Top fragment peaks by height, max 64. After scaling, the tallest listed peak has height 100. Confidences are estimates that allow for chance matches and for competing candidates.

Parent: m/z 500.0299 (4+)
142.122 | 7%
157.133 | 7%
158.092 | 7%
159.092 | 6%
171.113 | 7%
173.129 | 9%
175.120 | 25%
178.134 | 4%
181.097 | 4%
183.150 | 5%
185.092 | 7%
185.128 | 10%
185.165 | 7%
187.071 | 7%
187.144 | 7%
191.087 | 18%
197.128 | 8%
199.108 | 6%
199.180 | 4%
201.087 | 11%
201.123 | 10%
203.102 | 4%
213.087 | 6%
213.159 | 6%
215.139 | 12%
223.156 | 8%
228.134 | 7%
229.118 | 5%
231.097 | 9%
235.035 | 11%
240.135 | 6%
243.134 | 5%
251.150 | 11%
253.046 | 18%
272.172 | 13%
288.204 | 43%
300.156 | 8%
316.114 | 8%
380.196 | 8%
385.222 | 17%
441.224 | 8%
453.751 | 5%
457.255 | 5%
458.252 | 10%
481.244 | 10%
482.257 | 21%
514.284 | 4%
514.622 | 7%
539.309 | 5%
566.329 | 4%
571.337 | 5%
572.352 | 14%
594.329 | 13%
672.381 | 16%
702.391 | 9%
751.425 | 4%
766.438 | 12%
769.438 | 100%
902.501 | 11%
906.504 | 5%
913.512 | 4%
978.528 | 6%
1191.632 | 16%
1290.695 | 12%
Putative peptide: LTELHIVN(deam)GLHPTLPWR
Certainty: probable
Also possible: n/a
Modifications: deamidation on N8
Elemental formula: C93H145N25O24
Theoretical neutral mass: 1996.0894 Da
Matched intensity: 58%
Backbone bonds with an ion: 12 of 16
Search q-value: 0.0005
Species: Streptomyces rimosus
Neutral mass: 1996.090 Da
Stretches of unproven order: L1-T2, E3-L4, N8-G9, P15-W16
Matched peaks: 158.092 -> y1-NH3 | 159.092 -> imm. W | 171.113 -> int(GL) | 175.120 -> y1 | 181.097 -> int(PT-H2O) | 185.165 -> int(IV-CO) | 187.144 -> a2 | 197.128 -> b2-H2O | 199.108 -> int(PT) | 203.102 -> int(TE-CO) | 213.087 -> int(TE-H2O) | 213.159 -> int(IV) | 215.139 -> b2 | 223.156 -> int(LH-CO) | 231.097 -> int(TE) | 243.134 -> int(EL) | 251.150 -> int(LH) | 380.196 -> int(ELH) | 385.222 -> y6^2+ | 441.224 -> y3-NH3 | 453.751 -> y7^2+ | 458.252 -> y3 | 481.244 -> int(TELH) | 514.284 -> y13^3+ | 514.622 -> y13^3+ M+1 | 566.329 -> a5 | 571.337 -> y4 | 594.329 -> b5 | 672.381 -> y5 | 702.391 -> y12^2+ | 751.425 -> y6-H2O | 769.438 -> y6 | 906.504 -> y7 | 978.528 -> b9 | 1191.632 -> y10 | 1290.695 -> y11

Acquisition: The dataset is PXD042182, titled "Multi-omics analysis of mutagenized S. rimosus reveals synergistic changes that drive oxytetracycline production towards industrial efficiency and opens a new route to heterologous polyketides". Origin (species): Streptomyces rimosus subsp. rimosus. Recorded for this sample: material: cells. Cleaved with trypsin. Acquisition was done on Q Exactive HF. Fragment m/z values are singly charged equivalents where a charge could be assigned, and as recorded otherwise.